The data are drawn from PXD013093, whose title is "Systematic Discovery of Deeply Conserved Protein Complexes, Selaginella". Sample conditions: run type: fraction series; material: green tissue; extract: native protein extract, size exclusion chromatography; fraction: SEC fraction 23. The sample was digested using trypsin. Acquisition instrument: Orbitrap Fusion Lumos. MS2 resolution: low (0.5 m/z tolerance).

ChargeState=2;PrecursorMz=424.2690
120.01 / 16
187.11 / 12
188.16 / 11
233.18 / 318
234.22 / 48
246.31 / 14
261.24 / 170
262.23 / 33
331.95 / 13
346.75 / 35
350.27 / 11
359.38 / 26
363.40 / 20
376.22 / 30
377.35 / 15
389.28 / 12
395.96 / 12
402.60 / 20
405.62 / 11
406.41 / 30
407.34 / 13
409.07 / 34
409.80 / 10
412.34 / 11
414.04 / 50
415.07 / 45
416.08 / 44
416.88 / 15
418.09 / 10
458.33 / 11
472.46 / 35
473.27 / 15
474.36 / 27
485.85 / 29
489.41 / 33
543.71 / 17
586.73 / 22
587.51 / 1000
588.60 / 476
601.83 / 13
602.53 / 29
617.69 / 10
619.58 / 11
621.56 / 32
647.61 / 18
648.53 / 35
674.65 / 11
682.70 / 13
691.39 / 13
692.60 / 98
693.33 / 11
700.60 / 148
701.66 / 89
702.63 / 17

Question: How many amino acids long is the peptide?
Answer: Its length is 7 residues.

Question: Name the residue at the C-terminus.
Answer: Lysine (K)

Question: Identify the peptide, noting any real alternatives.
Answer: FLDLIVK
Confidence in the match: firm, 99%

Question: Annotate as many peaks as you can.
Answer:
y3: 359.38
y4: 472.46
y5: 587.51
y6: 700.60
b2: 261.24
b3: 376.22
b4: 489.41
b5: 602.53
a2: 233.18
y4 M+1: 473.27
y5 M+1: 588.60
y6 M+1: 701.66

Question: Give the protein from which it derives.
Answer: AB hydrolase-1 domain-containing protein (SELMODRAFT_177083, D8S5M8), residues 280 to 286 (shared; other genes: 1).

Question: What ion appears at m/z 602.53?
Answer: At m/z 602.53 the ion is b5, which denotes the first 5 residues (FLDLI), charge 1+.